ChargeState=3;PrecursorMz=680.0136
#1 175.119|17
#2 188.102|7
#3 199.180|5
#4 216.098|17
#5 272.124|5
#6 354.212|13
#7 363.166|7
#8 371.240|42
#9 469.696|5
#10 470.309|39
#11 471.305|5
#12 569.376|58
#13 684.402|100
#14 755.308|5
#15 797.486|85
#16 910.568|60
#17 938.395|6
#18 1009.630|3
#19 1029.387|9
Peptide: NTFMNFNC(+57.02)VILDVVPVR
Confidence: 99%
Mods: carbamidomethylation on C8; Formula: C91H144N24O25S2; Monoisotopic mass: 2037.0176 Da; Explained intensity: 95%; Bonds covered: 11 of 16; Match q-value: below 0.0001; Taxon: Pseudomonas putida; Residues the ladder does not order: N1-T2, M4-F6, N7-C8, P15-V16
Labelled peaks:
m/z 175.119: y1
m/z 188.102: a2
m/z 216.098: b2
m/z 354.212: y3-NH3
m/z 363.166: b3
m/z 371.240: y3
m/z 470.309: y4
m/z 569.376: y5
m/z 684.402: y6
m/z 755.308: b6
m/z 797.486: y7
m/z 910.568: y8
m/z 1009.630: y9
m/z 1029.387: b8

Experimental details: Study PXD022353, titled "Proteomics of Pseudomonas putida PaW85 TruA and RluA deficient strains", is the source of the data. organism=Pseudomonas putida KT2440. The sample: strain: PaW85 (KT2440 isogenic); material: whole cells; genotype: wild type; medium: M9 glucose + casamino acids; time: mid-log phase. The proteins were cleaved with trypsin. Run on LTQ Orbitrap XL.